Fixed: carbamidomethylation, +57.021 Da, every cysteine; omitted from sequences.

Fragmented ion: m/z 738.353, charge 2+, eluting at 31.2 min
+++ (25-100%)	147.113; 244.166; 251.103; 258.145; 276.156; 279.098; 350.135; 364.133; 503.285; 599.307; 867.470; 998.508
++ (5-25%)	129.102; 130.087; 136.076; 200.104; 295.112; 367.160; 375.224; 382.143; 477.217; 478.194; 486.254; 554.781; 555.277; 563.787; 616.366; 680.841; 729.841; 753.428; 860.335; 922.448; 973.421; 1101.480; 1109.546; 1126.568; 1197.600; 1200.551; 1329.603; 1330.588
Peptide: DYAQMNHIQVEK (prob. 0.99)
Modified residues: none
Monoisotopic mass: 1474.6875 Da
Cleavages seen: 11 of 11
Protein's organism: Homo sapiens
Measured neutral mass: 1474.691 Da
Order taken from the database: none
What each peak is: 129.102 = y1-H2O, 130.087 = y1-NH3, 136.076 = imm. Y, 147.113 = y1, 200.104 = internal AQ, 251.103 = a2, 258.145 = y2-H2O, 276.156 = y2, 279.098 = b2, 350.135 = b3, 375.224 = y3, 478.194 = b4, 486.254 = y4-NH3, 503.285 = y4, 554.781 = y9-H2O 2+, 555.277 = y9-NH3 2+, 563.787 = y9 2+, 599.307 = y10 2+, 616.366 = y5, 680.841 = y11 2+, 729.841 = parent-NH3 2+, 753.428 = y6, 860.335 = b7, 867.470 = y7, 973.421 = b8, 998.508 = y8, 1101.480 = b9, 1109.546 = y9-NH3, 1126.568 = y9, 1197.600 = y10, 1200.551 = b10, 1329.603 = b11

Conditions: The sample was taken from Homo sapiens. The fragments were produced by HCD.